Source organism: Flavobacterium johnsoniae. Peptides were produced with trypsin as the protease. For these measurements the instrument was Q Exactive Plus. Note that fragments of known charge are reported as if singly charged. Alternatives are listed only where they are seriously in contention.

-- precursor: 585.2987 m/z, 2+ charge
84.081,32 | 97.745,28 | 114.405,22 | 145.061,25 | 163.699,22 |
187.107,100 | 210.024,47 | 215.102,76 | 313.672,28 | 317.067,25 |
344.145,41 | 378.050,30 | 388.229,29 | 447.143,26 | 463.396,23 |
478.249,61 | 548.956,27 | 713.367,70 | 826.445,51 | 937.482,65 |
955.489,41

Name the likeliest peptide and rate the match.
1. DVELSHTVNR | very high

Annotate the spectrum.
a(2) 187.11
b(2) 215.10
y(5)^2+ 313.67
b(3) 344.15
y(3) 388.23
y(8)^2+ 478.25
y(6) 713.37
y(7) 826.45
y(8)-H2O 937.48
y(8) 955.49

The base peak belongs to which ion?
The peak at m/z 187.107 is assigned to a(2), which represents the first 2 residues (DV), charge 1+, minus CO.